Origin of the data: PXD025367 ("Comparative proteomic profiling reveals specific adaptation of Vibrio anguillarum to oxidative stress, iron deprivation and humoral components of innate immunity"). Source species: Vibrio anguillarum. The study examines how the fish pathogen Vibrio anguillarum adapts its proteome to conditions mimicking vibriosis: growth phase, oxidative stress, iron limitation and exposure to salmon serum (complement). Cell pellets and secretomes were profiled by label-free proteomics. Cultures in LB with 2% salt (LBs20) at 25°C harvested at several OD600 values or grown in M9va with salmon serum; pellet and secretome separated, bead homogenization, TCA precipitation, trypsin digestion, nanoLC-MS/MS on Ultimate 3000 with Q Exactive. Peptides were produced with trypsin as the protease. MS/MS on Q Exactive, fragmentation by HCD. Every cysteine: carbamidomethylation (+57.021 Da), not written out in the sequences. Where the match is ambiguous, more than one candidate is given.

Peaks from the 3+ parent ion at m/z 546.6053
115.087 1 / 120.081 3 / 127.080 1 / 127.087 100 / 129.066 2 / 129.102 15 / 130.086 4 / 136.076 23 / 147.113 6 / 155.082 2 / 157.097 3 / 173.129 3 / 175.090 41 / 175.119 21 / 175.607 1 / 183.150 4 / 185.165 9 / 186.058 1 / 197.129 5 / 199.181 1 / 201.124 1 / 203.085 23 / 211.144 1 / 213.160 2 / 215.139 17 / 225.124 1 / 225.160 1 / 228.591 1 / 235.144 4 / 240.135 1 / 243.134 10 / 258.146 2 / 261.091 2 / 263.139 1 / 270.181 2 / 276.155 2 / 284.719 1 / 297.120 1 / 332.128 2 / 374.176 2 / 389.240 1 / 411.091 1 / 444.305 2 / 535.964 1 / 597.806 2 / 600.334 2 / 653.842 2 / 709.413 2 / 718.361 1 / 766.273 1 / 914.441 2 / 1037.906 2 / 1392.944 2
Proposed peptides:
- AMEIVYDEQDLRR [0.90]
Modifications: none
Elemental formula: C69H112N20O24S
Theoretical neutral mass: 1636.7879 Da
Error: +3.8 ppm
Intensity explained: 34%
Bonds covered: 4 of 12
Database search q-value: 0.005
Source protein: Carbamoyl phosphate synthase large chain (carB, A0AAW4AVH4)
Protein's organism: Vibrio anguillarum
Precursor neutral mass: 1636.794 Da
Order taken from the database: A1-M2, I4-D10, L11-R12
Fragment ions: imm Y (136.076), a2 (175.090), y1 (175.119), b2 (203.085), b3 (332.128), internal MEI (374.176), y3 (444.305), y10²⁺ (653.842), y11²⁺ (718.361), y7-NH3 (914.441)